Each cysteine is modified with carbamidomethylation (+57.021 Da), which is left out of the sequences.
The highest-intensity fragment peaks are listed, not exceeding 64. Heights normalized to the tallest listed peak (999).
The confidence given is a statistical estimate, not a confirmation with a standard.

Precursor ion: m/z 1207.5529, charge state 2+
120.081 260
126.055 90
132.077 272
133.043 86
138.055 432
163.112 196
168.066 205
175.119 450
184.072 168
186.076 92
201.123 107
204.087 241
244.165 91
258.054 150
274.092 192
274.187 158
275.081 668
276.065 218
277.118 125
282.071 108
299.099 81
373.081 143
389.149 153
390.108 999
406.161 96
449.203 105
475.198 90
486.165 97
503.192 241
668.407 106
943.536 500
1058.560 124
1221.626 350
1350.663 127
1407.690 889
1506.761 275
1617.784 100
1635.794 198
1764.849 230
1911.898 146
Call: NCDLFEEVGEYDFQN[Ammonia-loss]ALIVR [0.65] / NCDLFEEVGEYDFQ[Ammonia-loss]NALIVR [0.05] / another sequence or form [0.30]
Peaks accounted for under the best match: 390.108 b3 | 1407.690 y12 | 275.081 b2 | 943.536 y8 | 175.119 y1 | 1221.626 y10 | 1506.761 y13 | 120.081 imm F | 503.192 b4 | 1764.849 y15 | 276.065 internal CD | 1635.794 y14 | 274.187 y2 | 389.149 internal CDL | 258.054 b2-17 | 1911.898 y16 | 373.081 b3-17 | 1350.663 y11 | 277.118 internal FE | 1058.560 y9 | 668.407 y6 | 449.203 internal VGEY | 1617.784 y14-18 | 486.165 b4-17 | 406.161 internal FEE | 475.198 a4 | 133.043 imm C(cam)

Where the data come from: The material is from Equus caballus. Sample conditions: material: synovial fluid; extract: native (no depletion). The proteins had been digested by trypsin. Instrument of acquisition: Q Exactive.